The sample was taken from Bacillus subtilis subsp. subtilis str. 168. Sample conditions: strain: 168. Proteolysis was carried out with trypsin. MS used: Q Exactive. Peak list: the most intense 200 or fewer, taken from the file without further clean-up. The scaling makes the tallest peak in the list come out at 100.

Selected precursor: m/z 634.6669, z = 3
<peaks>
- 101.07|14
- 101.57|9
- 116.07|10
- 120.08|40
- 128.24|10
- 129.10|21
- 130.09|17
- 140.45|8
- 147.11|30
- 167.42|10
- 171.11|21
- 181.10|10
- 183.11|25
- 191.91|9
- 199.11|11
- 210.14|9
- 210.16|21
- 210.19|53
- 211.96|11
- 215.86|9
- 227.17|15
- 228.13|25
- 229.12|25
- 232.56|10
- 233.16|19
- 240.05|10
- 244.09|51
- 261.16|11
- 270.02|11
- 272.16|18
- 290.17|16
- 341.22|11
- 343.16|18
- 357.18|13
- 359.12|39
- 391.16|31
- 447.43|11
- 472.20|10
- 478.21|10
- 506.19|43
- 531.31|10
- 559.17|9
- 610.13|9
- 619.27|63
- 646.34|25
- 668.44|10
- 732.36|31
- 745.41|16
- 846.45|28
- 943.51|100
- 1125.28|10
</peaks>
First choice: IDDQFIINPTVDQLE[Methyl]K
P(correct): 90%
Elemental formula: C85H136N20O29 | Calculated monoisotopic mass: 1900.9782 Da | Precursor mass error: +0.3 ppm | Matched intensity: 71% | Bonds covered: 11 of 15 | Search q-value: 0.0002 | Species: Bacillus subtilis | Neutral mass: 1900.979 Da | Residues whose order the peaks leave open: I1-D2, D3-Q4, I7-N8, Q13-L14
Assignments:
147.11 → y1
290.17 → y2
531.31 → y4
646.34 → y5
745.41 → y6
846.45 → y7
943.51 → y8
229.12 → b2
472.20 → b4
619.27 → b5
732.36 → b6
129.10 → y1-H2O
130.09 → y1-NH3
272.16 → y2-H2O
171.11 → int. PT-CO
181.10 → int. PT-H2O
199.11 → int. PT
227.17 → int. II
228.13 → int. IN
233.16 → int. FI-CO
244.09 → int. DQ
261.16 → int. FI
357.18 → int. DQL
359.12 → int. DDQ
391.16 → int. DQF
506.19 → int. DDQF
101.07 → imm Q
120.08 → imm F